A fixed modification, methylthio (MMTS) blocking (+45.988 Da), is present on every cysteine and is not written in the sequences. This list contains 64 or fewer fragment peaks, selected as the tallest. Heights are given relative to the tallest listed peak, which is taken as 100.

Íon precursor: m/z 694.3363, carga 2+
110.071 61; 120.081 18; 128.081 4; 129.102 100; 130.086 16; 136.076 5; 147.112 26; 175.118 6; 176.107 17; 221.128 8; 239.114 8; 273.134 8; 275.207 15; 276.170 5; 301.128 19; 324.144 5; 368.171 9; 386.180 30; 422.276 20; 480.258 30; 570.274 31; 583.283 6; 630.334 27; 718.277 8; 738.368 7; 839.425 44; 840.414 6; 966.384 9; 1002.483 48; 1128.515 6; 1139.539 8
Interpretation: FTHYTSNDFKK (very high)
Modifications: none
Formula: C64H90N16O19
Error: +0.9 ppm
Matched intensity: 81%
Cleavages seen: 7 of 10
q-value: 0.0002
Species: Saccharomyces cerevisiae
Observed mass: 1386.658 Da
Annotation:
110.07  Imm-H
120.08  Imm-F
129.10  y1-H2O+
130.09  y1-NH3+
136.08  Imm-Y
147.11  y1+
221.13  a2+
239.11  int TH
273.13  int HY-CO
275.21  y2+
276.17  int FK
301.13  int HY
368.17  b3-H2O+
386.18  b3+
422.28  y3+
570.27  y9++
738.37  y6+
839.43  y7+
966.38  b8+
1002.48  y8+
1139.54  y9+

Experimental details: The sample analysed here came from Saccharomyces cerevisiae. Recorded for this sample: material: whole cell lysate, affinity pulldown eluate; medium: YPD; time: mid-exponential phase. The proteins had been digested by trypsin. Spectra were acquired on Q Exactive.